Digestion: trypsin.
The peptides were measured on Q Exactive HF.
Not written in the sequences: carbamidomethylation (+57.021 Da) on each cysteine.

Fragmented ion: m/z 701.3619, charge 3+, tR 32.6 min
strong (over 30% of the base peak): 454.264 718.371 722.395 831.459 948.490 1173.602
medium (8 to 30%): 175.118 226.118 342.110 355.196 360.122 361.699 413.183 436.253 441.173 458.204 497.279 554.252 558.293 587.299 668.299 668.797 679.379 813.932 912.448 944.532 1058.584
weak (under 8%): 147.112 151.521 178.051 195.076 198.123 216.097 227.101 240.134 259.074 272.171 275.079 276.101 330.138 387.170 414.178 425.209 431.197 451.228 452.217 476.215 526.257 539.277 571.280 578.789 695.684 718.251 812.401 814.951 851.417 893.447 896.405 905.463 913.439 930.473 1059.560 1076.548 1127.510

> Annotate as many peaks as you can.
175.118 [y1]; 272.171 [y2]; 497.279 [y4]; 722.395 [y6]; 361.699 [y6++]; 948.490 [y8]; 1076.548 [y9]; 1173.602 [y10]; 587.299 [y10++]; 813.932 [y14++]; 276.101 [b2]; 476.215 [b4]; 930.473 [y8-H2O]; 578.789 [y10-NH3++]; 905.463 [y16-NH3++]; 259.074 [b2-NH3]; 360.122 [b3-NH3]; 458.204 [b4-H2O]; 812.401 [b7-H2O]; 912.448 [b8-NH3]; 695.684 [p-NH3+++]; 198.123 [internal PQ-CO]; 226.118 [internal PQ]; 227.101 [internal PE]; 355.196 [internal PEK]; 451.228 [internal PQPQ]; 454.264 [internal VPEK]; 679.379 [internal PEKVPQ]

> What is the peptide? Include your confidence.
QM(ox)TVPEKVPQPEPQPQPR
Match confidence: confident